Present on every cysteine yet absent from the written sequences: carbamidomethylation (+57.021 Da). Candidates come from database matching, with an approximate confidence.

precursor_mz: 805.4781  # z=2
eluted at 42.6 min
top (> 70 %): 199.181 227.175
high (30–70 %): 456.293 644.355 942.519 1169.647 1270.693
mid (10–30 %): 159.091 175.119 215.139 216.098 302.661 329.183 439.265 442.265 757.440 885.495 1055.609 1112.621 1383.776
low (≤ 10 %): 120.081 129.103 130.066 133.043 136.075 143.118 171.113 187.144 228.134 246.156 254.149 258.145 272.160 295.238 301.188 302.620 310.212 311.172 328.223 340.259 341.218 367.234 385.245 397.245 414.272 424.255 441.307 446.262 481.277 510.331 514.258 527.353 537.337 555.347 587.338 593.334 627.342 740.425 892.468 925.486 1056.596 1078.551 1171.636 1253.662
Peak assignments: [(143.12, "int. GL-CO"), (171.11, "int. GL"), (175.12, "y1"), (187.14, "int. IT-CO"), (199.18, "a2"), (215.14, "int. IT"), (216.10, "int. TGG"), (227.18, "b2"), (228.13, "int. GGL"), (246.16, "y2"), (254.15, "int. ITG-H2O"), (272.16, "int. ITG"), (310.21, "int. LIT-H2O"), (328.22, "int. LIT"), (329.18, "int. ITGG"), (340.26, "b3"), (385.25, "int. LITG"), (439.27, "y4-NH3"), (441.31, "b4"), (456.29, "y4"), (527.35, "a6"), (537.34, "b6-H2O"), (555.35, "b6"), (587.34, "y5"), (627.34, "y13-NH3++"), (644.36, "y6"), (757.44, "y7"), (885.50, "y8"), (925.49, "y9-NH3"), (942.52, "y9"), (1055.61, "y10"), (1112.62, "y11"), (1169.65, "y12"), (1253.66, "y13-NH3"), (1270.69, "y13"), (1383.78, "y14")]
Proposed peptide: ILITGGLGQLGMPLAR (99%)
Modified residues: none
Error: +1.9 ppm
Share of listed intensity explained: 81%
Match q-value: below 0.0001
Source protein: L-threonine 3-dehydrogenase, mitochondrial (EmuJ_000511900, A0A068Y017)
Species: Echinococcus multilocularis
Measured neutral mass: 1608.942 Da
Order taken from the database: P13-L14

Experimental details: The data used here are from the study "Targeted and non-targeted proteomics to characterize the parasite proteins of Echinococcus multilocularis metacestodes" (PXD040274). This sample is of Echinococcus multilocularis origin. Sample details: material: metacestode vesicle tissue; method: nanoLC C18, Q Exactive, data-dependent label-free. Digestion: trypsin. Which fragmentation method? HCD.